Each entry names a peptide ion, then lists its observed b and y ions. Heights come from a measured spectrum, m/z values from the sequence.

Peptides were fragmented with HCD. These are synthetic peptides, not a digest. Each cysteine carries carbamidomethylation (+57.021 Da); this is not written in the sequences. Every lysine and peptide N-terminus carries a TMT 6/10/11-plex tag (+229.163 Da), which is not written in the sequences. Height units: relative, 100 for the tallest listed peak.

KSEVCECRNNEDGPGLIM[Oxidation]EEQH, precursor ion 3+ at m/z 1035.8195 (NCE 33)
990.47 | 100 b12^2
156.08 | 46 y1
1152.56 | 28 b16^2
1209.10 | 24 b17^2
1018.98 | 11 b13^2
1126.52 | 10 y10
689.26 | 9 y5
932.96 | 9 b11^2
1096.02 | 9 b15^2
1411.66 | 9 b20^2
542.22 | 8 y4
1475.69 | 8 b21^2
413.18 | 6 y3
587.43 | 6 b1
284.14 | 5 y2
803.50 | 5 b3
868.43 | 5 b10^2
1347.14 | 5 b19^2
802.34 | 4 y6
972.45 | 4 y8
754.39 | 3 b8^2
811.41 | 3 b9^2
1191.64 | 3 b6
402.26 | 2 b3^2
1282.62 | 2 b18^2

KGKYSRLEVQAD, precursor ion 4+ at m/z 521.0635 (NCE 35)
626.39 | 100 b10^3
550.68 | 35 b8^3
134.04 | 30 y1
583.70 | 30 b9^3
205.08 | 20 y2
650.07 | 15 b11^3

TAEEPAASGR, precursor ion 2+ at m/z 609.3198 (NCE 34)
660.34 | 100 b4
558.30 | 92 y6
887.42 | 40 y9
687.34 | 33 y7
175.12 | 32 y1
531.30 | 31 b3
828.43 | 29 b6
331.22 | 27 b1
899.47 | 26 b7
816.38 | 16 y8
1043.52 | 14 b9
402.26 | 12 b2
986.50 | 12 b8
232.14 | 4 y2
390.21 | 4 y4

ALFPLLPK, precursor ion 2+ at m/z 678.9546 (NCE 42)
473.33 | 100 y2
414.29 | 61 b2
301.21 | 57 b1
561.36 | 42 b3
796.55 | 17 y5
771.50 | 16 b5
376.28 | 14 y1
586.41 | 12 y3
884.58 | 6 b6
658.41 | 5 b4
943.62 | 3 y6
472.31 | 2 y6^2
699.50 | 2 y4

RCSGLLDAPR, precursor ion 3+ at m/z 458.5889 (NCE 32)
516.28 | 100 b7^2
343.21 | 52 y3
458.24 | 34 y4
551.80 | 19 b8^2
175.12 | 17 y1
571.32 | 17 y5
458.77 | 13 b6^2
402.22 | 7 b5^2
345.68 | 6 b4^2
272.17 | 5 y2
273.65 | 3 b2^2
600.32 | 3 b9^2
684.40 | 3 y6
741.43 | 3 y7
803.44 | 3 b5
828.46 | 3 y8
193.64 | 2 b1^2
286.16 | 2 y5^2
317.17 | 2 b3^2
988.49 | 2 y9
690.36 | 1 b4
1031.55 | 1 b7

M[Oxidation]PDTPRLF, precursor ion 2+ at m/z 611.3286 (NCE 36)
633.37 | 100 y5
845.45 | 51 y7
532.32 | 29 y4
377.21 | 16 b1
690.33 | 10 b4
166.09 | 7 y1
279.17 | 6 y2
472.25 | 5 b6^2
435.27 | 3 y3
748.40 | 3 y6
423.23 | 2 y7^2

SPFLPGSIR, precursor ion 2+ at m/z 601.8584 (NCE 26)
317.20 | 100 b1
886.51 | 98 y8
674.41 | 62 b4
175.12 | 40 y1
529.31 | 22 y5
1028.60 | 16 b8
915.51 | 14 b7
561.32 | 11 b3
443.76 | 5 y8^2
288.20 | 4 y2
642.39 | 4 y6
789.46 | 4 y7
375.24 | 1 y3
432.26 | 1 y4

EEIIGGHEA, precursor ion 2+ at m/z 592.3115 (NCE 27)
547.79 | 100 b8^2
483.27 | 59 b7^2
828.47 | 16 b6
470.20 | 8 y5
714.42 | 8 b4
356.16 | 7 y3
601.34 | 5 b3
771.45 | 4 b5
413.18 | 3 y4
965.53 | 3 b7
488.26 | 2 b2
219.10 | 1 y2

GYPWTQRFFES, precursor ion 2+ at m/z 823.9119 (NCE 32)
1197.57 | 100 y9
450.26 | 77 b2
771.39 | 76 b10^2
287.19 | 31 b1
733.39 | 29 b4
559.80 | 27 b7^2
834.43 | 24 b5
706.87 | 14 b9^2
962.49 | 14 b6
914.44 | 13 y7
1360.63 | 13 y10
1100.52 | 10 y8
633.34 | 8 b8^2
813.39 | 8 y6
685.33 | 6 y5
547.31 | 4 b3
599.29 | 3 y9^2
235.09 | 2 y2
529.23 | 2 y4
382.16 | 1 y3

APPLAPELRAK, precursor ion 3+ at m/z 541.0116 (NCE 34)
660.91 | 100 y10^2
358.75 | 49 y4^2
301.21 | 46 b1
612.39 | 38 y9^2
679.43 | 17 b5
447.31 | 15 y2
608.40 | 13 b4
942.59 | 13 y6
1223.77 | 11 y9
398.26 | 8 b2
905.53 | 8 b7
376.28 | 7 y1
471.80 | 7 y6^2
507.32 | 6 y7^2
1013.63 | 6 y7
302.21 | 5 y3^2
563.86 | 5 y8^2
716.50 | 4 y4
587.86 | 3 b9^2
1126.71 | 3 y8